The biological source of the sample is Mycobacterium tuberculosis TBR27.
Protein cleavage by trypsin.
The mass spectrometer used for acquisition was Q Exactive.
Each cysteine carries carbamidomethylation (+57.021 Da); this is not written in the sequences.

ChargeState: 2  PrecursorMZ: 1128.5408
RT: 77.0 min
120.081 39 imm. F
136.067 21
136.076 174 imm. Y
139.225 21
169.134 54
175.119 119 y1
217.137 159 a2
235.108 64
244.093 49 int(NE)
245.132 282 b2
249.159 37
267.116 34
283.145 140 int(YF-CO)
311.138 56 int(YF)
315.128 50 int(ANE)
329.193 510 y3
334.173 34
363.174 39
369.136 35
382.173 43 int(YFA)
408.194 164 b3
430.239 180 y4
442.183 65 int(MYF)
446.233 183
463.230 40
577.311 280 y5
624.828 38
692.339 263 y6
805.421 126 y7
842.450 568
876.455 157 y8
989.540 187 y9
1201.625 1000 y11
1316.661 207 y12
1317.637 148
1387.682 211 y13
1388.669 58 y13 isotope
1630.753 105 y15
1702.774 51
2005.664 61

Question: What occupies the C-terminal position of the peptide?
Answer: The residue is arginine (R).

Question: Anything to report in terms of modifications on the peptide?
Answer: Modifications to report: none.

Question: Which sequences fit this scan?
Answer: {"LMYFANEADPDLALDFTPGR": 0.99}